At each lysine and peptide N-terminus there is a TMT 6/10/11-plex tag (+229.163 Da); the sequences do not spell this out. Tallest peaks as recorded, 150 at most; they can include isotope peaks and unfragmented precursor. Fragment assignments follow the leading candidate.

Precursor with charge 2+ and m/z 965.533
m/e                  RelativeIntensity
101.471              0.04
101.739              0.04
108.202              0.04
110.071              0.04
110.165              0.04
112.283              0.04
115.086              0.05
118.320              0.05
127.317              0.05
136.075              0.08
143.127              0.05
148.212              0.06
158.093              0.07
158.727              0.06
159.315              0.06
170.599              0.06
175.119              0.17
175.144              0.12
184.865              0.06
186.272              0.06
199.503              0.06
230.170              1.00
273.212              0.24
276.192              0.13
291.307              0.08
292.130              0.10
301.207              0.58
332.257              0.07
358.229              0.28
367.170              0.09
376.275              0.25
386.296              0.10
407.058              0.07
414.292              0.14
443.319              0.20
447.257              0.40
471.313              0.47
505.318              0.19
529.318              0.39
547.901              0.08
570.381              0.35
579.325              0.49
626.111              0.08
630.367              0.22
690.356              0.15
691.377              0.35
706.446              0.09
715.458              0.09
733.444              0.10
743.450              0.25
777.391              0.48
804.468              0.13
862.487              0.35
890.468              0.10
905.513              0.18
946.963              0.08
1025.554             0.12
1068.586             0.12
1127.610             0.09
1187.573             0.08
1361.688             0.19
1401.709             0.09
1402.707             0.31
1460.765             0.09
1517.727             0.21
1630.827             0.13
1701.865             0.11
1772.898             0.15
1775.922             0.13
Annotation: intact tag at 230.170, b_1 at 301.207, b_3 at 471.313, b_4 at 570.381, y_4 at 691.377, b_6 at 862.487, b_2 at 358.229, y_1 at 376.275, a_1 at 273.212, a_3 at 443.319, y_2 at 505.318, y_6 at 905.513, y_5 at 804.468, y_7 at 1068.586, b_7 at 1025.554, b_5 at 733.444, Y immonium at 136.075
Sequences that fit:
1) AGLVYEYTLGEEK [99%]
Modifications: only the fixed ones; Backbone bonds with an ion: 11 of 12; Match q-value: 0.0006; Observed mass: 1929.051 Da; Termini: one end was not made by the enzyme; Order not fixed by the main ion series: G10-E11

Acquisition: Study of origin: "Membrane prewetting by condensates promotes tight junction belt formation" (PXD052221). Sample origin: Canis lupus familiaris. Recorded for this sample: strain: MDCK-II. The protease used was trypsin. These spectra were measured on Orbitrap Fusion Lumos.